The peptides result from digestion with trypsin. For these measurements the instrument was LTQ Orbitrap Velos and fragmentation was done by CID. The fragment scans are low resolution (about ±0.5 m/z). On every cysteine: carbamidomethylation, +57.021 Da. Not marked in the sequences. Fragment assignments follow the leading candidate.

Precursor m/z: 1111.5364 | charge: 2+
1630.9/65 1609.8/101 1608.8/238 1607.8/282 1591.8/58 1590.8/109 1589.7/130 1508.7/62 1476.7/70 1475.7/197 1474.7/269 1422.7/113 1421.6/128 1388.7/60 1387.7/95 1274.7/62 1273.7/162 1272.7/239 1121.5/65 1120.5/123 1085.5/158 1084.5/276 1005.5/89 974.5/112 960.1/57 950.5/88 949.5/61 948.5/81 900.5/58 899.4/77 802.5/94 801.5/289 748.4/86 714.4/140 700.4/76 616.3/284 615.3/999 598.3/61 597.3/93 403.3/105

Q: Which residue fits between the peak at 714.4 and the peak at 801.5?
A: A difference of 87.1 is observed; it matches serine (S), residue mass 87.0.

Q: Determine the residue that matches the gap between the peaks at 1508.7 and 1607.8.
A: Between the peaks lies a gap of 99.1, matching valine (V), for which the residue mass is 99.1.

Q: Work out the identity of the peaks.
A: y(4)+ 403.3; y(6)+ +PD 615.3; y(7)+ +V 714.4; y(8)+ +S 801.5; y(9)+ +F 948.5; y(10)+ +G 1005.5; y(13)+ +GLP 1272.7; y(14)+ +D 1387.7; y(15)+ +S 1474.7; y(17)+ +GV 1630.9; y(19)++ +QC 960.1; b(7)+ 748.4; b(9)+ +SD 950.5; b(11)+ +GL 1120.5; b(14)+ +PGF 1421.6; b(15)+ +S 1508.7; b(16)+ +V 1607.8; y(6)-H2O+ 597.3; y(11)-H2O+ 1084.5; b(16)-H2O+ 1589.7; y(6)+ M+1 616.3; y(8)+ M+1 802.5; y(9)+ M+1 949.5; b(11)+ M+1 1121.5; y(13)+ M+1 1273.7; y(14)+ M+1 1388.7; b(14)+ M+1 1422.7; y(15)+ M+1 1475.7; b(16)+ M+1 1608.8

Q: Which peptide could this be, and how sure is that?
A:
#1 GFVQCGVSDGLPGFSVPDAQGK (prob. 0.90)

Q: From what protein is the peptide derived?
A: Amino-acid ABC transporter-binding protein YhdW (yhdW, Q88NB5), residues 36 to 57.

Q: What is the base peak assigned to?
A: m/z 615.3 is y(6)+: the last 6 residues (PDAQGK), charge 1+.

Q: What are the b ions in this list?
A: b7, b9, b11, b14, b15 and b16.